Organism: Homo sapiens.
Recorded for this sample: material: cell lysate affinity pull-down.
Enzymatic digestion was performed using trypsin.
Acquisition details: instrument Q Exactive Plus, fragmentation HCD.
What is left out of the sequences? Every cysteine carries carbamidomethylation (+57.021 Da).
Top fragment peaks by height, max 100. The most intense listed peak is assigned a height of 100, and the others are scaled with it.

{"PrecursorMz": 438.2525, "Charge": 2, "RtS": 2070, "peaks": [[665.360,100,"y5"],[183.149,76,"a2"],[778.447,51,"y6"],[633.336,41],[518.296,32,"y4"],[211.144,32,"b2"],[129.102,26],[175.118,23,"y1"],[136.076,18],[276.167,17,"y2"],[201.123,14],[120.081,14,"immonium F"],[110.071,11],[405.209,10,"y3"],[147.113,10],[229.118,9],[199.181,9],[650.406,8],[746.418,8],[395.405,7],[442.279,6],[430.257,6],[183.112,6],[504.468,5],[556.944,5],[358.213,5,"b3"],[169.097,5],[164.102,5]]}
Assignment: PLFLETR
Assignment confidence: 0.99
Also possible: none
PTMs: none; Theoretical neutral mass: 874.4913 Da; Precursor error: -0.9 ppm; Explained intensity: 64%; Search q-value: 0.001; Source protein: Isoform 2 of Cleavage and polyadenylation specificity factor subunit 6 (CPSF6, Q16630-2); Position in protein: 244-250